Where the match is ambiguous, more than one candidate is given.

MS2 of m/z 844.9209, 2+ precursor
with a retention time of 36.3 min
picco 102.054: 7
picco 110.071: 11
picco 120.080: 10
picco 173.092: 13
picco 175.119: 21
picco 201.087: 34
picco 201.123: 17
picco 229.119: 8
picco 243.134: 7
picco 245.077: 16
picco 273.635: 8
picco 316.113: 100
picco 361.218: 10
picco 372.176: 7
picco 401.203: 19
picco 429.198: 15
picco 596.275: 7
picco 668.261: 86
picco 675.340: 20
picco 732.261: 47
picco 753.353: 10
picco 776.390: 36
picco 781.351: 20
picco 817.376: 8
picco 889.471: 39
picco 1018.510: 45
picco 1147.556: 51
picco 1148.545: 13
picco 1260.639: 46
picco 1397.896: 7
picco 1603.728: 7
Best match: AEDILEEITGQESVR (99%)
Elemental formula: C70H117N19O29; Precursor mass error: +0.5 ppm; Matched intensity: 69%; Bonds covered: 10 of 14; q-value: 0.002; Protein: Large ribosomal subunit protein uL5 (rpl5, P50559); Protein positions: 33-47; Protein's organism: Haloferax volcanii; Stretches of unproven order: A1-E2, G10-E12, S13-V14
Matched peaks: 102.054 Imm-E; 173.092 a2; 175.119 y1; 201.087 b2; 201.123 int. DI-CO; 229.119 int. DI; 243.134 int. LE; 245.077 int. ED; 316.113 b3; 361.218 y3; 372.176 int. LEE; 401.203 a4; 429.198 b4; 675.340 y6; 776.390 y7; 889.471 y8; 1018.510 y9; 1147.556 y10; 1260.639 y11

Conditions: Species of origin: Haloferax volcanii. Experimental condition: material: cytoplasmic extract, nickel affinity eluate; extract: His6-tag co-affinity isolation, tryptic digest. The peptides result from digestion with trypsin. Spectra were acquired by HCD fragmentation; the instrument was LTQ Orbitrap Velos.